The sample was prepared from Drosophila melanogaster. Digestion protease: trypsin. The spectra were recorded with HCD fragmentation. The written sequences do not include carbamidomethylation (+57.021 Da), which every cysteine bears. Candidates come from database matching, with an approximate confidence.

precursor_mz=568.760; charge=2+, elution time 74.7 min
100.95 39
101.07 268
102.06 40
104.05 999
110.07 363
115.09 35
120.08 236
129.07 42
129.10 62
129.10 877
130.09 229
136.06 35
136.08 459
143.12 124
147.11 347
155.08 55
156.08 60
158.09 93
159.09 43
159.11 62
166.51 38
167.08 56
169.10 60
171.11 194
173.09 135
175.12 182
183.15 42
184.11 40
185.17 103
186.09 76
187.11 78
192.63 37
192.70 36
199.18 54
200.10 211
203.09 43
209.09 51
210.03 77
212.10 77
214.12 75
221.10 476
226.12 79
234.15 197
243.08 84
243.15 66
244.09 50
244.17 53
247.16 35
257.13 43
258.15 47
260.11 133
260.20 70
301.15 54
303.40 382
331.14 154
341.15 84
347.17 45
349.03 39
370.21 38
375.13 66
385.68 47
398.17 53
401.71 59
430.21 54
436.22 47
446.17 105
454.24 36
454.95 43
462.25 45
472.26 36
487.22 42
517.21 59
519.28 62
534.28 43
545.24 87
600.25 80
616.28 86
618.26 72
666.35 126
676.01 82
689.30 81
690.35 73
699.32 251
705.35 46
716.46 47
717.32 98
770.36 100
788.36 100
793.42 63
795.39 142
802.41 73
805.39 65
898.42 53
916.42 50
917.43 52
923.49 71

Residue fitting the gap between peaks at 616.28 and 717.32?
Gap 101.04: threonine (T), residue mass 101.05.

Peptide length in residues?
Its length is 11 residues.

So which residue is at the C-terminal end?
A, alanine.

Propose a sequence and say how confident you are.
VAMQDATAQMA (firm, 99%)

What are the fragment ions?
101.07 [Imm-Q]; 104.05 [Imm-M]; 143.12 [a2]; 171.11 [b2]; 203.09 [y2-H2O]; 221.10 [y2]; 301.15 [internal TAQ]; 331.14 [y3-H2O]; 375.13 [internal MQD]; 430.21 [b4]; 446.17 [internal AMQD]; 545.24 [b5]; 616.28 [b6]; 689.30 [y7-H2O]; 699.32 [b7-H2O]; 717.32 [b7]; 770.36 [b8-H2O]; 788.36 [b8]; 898.42 [b9-H2O]; 916.42 [b9]; 917.43 [b9 iso1]